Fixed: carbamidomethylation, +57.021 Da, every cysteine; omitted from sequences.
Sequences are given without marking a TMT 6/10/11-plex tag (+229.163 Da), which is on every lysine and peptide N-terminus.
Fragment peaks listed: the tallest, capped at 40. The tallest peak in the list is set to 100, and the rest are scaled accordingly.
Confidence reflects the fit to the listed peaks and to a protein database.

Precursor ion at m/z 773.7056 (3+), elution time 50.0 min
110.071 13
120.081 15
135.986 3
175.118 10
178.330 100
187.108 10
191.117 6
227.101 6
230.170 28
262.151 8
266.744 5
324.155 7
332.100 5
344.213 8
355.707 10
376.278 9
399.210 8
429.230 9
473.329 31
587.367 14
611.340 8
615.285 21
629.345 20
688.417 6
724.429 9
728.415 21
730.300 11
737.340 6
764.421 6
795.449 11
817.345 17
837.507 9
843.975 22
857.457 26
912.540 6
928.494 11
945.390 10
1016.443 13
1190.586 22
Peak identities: 175.118 y1 +R, 262.151 y2 +S, 399.210 y3 +H, 615.285 y5 +SE, 817.345 y7 +SN(deam), 1016.443 y9 +AQ, 344.213 b1 +N, 629.345 b4 +PST, 728.415 b5 +V, 857.457 b6 +E, 928.494 b7 +A, 1190.586 b9 +FD, 611.340 b4-18, 110.071 Imm-H, 120.081 Imm-F, 230.170 tag ion
Best hit: NPSTVEAFDLAQSN(deam)SEHSR
How sure: 98%
Modifications: deamidation on N14
Calculated mass: 2318.0978 Da
Error: -1.2 ppm
Matched intensity: 44%
Bonds covered: 12 of 18
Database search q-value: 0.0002
From protein: Phosphoribosylformylglycinamidine synthase (PFAS, O15067)
Protein positions: 213-231
Observed mass: 2318.095 Da
Order not shown by the fragments: P2-T4, F8-D9, A11-Q12, S13-N14, S15-E16

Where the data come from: The sample comes from Homo sapiens. The sample: material: cultured cells. Peptides were generated by digestion with trypsin. The mass spectrometer used was Orbitrap Fusion Lumos, with HCD as the fragmentation method.